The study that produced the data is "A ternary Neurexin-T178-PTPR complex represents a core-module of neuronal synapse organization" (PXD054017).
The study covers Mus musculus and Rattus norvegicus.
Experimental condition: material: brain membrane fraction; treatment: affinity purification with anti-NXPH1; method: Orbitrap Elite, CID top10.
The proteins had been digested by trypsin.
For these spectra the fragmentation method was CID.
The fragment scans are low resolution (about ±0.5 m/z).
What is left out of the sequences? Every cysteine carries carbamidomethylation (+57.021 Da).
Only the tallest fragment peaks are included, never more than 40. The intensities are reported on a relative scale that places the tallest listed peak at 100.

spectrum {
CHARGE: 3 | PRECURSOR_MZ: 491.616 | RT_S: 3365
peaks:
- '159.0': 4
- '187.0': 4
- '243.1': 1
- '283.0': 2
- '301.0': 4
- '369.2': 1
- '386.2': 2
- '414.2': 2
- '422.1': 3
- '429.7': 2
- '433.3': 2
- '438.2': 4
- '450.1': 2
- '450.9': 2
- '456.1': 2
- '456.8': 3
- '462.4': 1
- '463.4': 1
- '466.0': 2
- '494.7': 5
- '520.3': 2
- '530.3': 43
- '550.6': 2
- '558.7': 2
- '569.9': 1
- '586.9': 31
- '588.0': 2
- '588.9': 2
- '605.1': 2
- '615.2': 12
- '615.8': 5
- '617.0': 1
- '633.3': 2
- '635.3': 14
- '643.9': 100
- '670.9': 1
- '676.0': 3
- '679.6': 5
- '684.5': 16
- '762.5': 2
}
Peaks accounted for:
* 438.2 = y8^2+
* 494.7 = y9^2+ +L
* 530.3 = y10^2+ +A
* 586.9 = y11^2+ +I
* 643.9 = y12^2+ +N
* 679.6 = y13^2+ +A
* 187.0 = b2 +DA
* 301.0 = b3 +N
* 159.0 = a2
* 635.3 = y12-NH3^2+ or y12-H2O^2+
Putative IDs:
  DANIALLELSASKK 99%
Intensity explained: 72%
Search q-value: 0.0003
Order not fixed by the main ion series: L7-K14